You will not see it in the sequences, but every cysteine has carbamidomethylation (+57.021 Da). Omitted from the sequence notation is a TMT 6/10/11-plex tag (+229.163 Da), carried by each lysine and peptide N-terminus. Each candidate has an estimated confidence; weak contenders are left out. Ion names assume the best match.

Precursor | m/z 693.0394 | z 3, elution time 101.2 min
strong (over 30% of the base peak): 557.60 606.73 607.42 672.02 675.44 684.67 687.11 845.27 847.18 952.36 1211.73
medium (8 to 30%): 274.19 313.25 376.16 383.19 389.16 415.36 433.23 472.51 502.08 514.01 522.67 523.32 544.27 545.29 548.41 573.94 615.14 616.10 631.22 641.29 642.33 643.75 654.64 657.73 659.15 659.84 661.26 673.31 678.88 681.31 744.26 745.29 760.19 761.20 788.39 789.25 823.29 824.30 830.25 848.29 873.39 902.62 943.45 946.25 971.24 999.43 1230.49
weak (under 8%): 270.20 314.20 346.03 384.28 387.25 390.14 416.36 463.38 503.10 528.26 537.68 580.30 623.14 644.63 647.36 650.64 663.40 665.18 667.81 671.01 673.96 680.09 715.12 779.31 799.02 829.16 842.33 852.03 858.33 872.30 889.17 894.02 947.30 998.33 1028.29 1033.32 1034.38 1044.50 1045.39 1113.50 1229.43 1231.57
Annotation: 606.73 = b9-H2O++; 845.27 = b13++; 952.36 = b15++; 847.18 = y7+; 557.60 = b8-H2O++; 687.11 = parent-H2O+++; 848.29 = y7+ isotope; 788.39 = b12++; 659.84 = b10++; 389.16 = y3+; 274.19 = y2+; 902.62 = b14++; 760.19 = y6+; 631.22 = y5+; 761.20 = y6+ isotope; 943.45 = b6+; 390.14 = y3+ isotope; 1044.50 = b7+
Putative peptide: VLMEQLTSVSEELDVR (prob. 99%)
Modified residues: only the fixed ones; Precursor error: -0.6 ppm; Cleavages seen: 9 of 15; Protein match: Unconventional myosin-Va (Myo5a, Q99104); Protein positions: 1247-1262; Taxon: Mus musculus; Residues whose order the peaks leave open: V1-L6, S8-V9

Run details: The sample material stems from Mus musculus. Digestion enzyme: trypsin. Fragmentation mode: CID. MS2 resolution: low (0.5 m/z tolerance).